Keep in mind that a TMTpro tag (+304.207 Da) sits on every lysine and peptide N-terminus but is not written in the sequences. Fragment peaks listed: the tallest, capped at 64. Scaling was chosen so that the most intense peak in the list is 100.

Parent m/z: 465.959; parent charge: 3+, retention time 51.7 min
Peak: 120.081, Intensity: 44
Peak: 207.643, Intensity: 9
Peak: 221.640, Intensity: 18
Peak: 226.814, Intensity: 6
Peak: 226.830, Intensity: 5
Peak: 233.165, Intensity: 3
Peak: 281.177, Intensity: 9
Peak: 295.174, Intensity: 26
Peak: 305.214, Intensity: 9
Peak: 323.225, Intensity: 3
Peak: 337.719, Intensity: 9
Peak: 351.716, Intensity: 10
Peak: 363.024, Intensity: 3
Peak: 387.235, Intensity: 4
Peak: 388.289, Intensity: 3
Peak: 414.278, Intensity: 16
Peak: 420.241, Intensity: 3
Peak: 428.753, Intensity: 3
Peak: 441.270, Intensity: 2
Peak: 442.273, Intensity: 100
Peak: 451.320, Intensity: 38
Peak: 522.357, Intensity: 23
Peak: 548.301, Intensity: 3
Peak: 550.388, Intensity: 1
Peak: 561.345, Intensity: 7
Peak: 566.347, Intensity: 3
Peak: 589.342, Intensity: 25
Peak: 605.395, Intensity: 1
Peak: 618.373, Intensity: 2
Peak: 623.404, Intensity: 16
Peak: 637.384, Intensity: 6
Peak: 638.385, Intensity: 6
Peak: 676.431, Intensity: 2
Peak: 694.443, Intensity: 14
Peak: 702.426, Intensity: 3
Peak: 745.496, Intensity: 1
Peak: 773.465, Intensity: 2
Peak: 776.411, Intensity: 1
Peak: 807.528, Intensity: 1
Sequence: HFLATAK [secure]
Mods: only the fixed ones; Elemental formula: C53[13C]14H108N12[15N]4O15; Calculated monoisotopic mass: 1394.8531 Da; Bonds covered: 6 of 6; Neutral mass: 1394.855 Da; Stretches of unproven order: none
Assigned peaks:
m/z 451.32: y1
m/z 522.36: y2
m/z 623.40: y3
m/z 694.44: y4
m/z 807.53: y5
m/z 442.27: b1
m/z 221.64: b1++
m/z 589.34: b2
m/z 295.17: b2++
m/z 702.43: b3
m/z 351.72: b3++
m/z 773.47: b4
m/z 387.24: b4++
m/z 605.40: y3-H2O
m/z 676.43: y4-H2O
m/z 428.75: b5-H2O++
m/z 414.28: a1
m/z 561.35: a2
m/z 120.08: immonium F
m/z 305.21: intact tag

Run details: The proteins had been digested by trypsin. Data were collected on Orbitrap Fusion Lumos.